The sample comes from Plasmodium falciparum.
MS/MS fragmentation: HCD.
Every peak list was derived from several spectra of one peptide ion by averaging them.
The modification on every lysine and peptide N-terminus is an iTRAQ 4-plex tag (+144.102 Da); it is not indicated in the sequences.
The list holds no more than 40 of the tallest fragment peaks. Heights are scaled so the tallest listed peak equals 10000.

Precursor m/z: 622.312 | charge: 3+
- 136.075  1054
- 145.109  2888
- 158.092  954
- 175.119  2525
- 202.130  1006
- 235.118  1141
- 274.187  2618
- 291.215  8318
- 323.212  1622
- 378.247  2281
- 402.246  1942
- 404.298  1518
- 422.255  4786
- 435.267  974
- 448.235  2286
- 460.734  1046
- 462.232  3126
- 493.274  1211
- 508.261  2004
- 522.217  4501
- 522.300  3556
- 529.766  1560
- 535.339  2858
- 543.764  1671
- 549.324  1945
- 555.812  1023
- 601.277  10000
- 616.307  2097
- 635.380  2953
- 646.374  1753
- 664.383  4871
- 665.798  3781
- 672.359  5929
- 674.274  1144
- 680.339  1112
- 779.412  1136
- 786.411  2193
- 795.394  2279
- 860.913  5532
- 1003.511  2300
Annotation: b7++ (601.277); y1 (291.215); y8++ (672.359); y4 (664.383); y2 (422.255); b3 (522.217); b8++ (665.798); b5++ (462.232); cleaved tag (145.109); y3 (535.339); y1-NH3 (274.187); y10++ (795.394); p-H2O+++ (616.307); int(KE) (402.246); y4-H2O (646.374); b6++ (543.764); y5 (779.412); int(DKEY) (680.339); Y immonium (136.075)
Assignment: MMDKEYDELMK
Confidence in the match: near certain, 99%
Modified residues: only the fixed ones; Formula: C72[13C]9H133N16[15N]3O24S3; Share of listed intensity explained: 62%